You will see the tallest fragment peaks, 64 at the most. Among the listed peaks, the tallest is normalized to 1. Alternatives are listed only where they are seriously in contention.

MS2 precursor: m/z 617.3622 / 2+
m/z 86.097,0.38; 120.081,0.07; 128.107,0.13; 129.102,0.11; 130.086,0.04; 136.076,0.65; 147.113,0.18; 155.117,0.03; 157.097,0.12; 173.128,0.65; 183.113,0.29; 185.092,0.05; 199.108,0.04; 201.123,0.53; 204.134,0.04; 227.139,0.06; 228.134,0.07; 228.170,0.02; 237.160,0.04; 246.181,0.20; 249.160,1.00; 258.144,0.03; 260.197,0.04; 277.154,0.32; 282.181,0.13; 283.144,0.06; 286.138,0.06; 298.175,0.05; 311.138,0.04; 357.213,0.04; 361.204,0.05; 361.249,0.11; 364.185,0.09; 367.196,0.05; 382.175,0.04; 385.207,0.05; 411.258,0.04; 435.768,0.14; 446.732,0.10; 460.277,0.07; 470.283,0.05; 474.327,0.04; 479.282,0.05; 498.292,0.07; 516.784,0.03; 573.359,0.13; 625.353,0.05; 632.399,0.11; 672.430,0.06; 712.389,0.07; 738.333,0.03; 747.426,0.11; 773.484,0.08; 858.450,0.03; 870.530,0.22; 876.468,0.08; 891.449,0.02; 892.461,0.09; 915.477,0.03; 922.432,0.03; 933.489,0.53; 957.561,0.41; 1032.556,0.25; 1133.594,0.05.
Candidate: YISPTVLVDVK
Conf.: highly likely
Also possible: n/a
Mods: none
Elemental formula: C58H96N12O17
Precursor error: +6.6 ppm
Matched intensity: 70%
Backbone bonds with an ion: 9 of 10
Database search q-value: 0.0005
Peak identities:
147.113	y1 +K
246.181	y2 +V
361.204	y3 +D
460.277	y4 +V
573.359	y5 +L
672.430	y6 +V
773.484	y7 +T
870.530	y8 +P
435.768	y8++
957.561	y9 +S
479.282	y9++
277.154	b2 +YI
364.185	b3 +S
129.102	y1-H2O
130.086	y1-NH3
228.170	y2-H2O
470.283	y9-H2O++
249.160	a2
157.097	internal-SP-CO
173.128	internal-IS-CO
183.113	internal-IS-H2O
185.092	internal-SP
199.108	internal-PT
201.123	internal-IS
286.138	internal-SPT
298.175	internal-ISP
385.207	internal-SPTV
411.258	internal-PTVL
625.353	internal-PTVLVD
86.097	imm L/I
136.076	imm Y

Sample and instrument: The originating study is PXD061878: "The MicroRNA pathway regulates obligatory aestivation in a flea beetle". Sampled organism(s): Psylliodes chrysocephalus. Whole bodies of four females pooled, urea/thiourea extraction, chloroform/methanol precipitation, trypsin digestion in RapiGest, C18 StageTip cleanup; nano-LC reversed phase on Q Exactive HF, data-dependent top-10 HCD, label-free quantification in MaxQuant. Conditions of this sample: material: whole body, adult females (pool of 4). Cleaved with trypsin. Fragmentation: HCD.